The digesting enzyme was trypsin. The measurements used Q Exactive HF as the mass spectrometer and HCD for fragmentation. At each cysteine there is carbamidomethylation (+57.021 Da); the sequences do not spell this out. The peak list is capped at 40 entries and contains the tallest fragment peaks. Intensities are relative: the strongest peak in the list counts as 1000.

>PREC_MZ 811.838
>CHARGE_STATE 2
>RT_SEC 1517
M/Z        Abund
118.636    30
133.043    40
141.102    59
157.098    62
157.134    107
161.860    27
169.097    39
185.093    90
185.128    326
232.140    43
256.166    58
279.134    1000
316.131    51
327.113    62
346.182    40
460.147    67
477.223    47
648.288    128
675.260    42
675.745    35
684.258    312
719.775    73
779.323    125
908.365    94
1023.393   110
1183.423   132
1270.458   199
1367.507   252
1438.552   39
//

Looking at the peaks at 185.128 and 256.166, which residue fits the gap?
A difference of 71.038 is observed; it matches alanine (A), residue mass 71.037.

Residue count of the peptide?
15 amino acid residues.

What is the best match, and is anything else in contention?
IAAPSCDEMGNMNGR
Match confidence: confident, 99%

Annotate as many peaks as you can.
* 133.043 = imm(C(cam))
* 141.102 = int. AP-CO
* 157.098 = int. PS-CO
* 157.134 = a2
* 169.097 = int. AP
* 185.093 = int. PS
* 185.128 = b2
* 232.140 = y2
* 256.166 = b3
* 346.182 = y3
* 460.147 = int. PSCD
* 477.223 = y4
* 648.288 = y6
* 675.260 = y12-H2O²⁺
* 675.745 = y12-NH3²⁺
* 684.258 = y12²⁺
* 719.775 = y13²⁺
* 779.323 = y7
* 908.365 = y8
* 1023.393 = y9
* 1183.423 = y10
* 1270.458 = y11
* 1367.507 = y12
* 1438.552 = y13

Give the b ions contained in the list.
b2 and b3.

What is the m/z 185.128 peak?
m/z 185.128 is labelled b2, which refers to the first 2 residues (IA), charge 1+.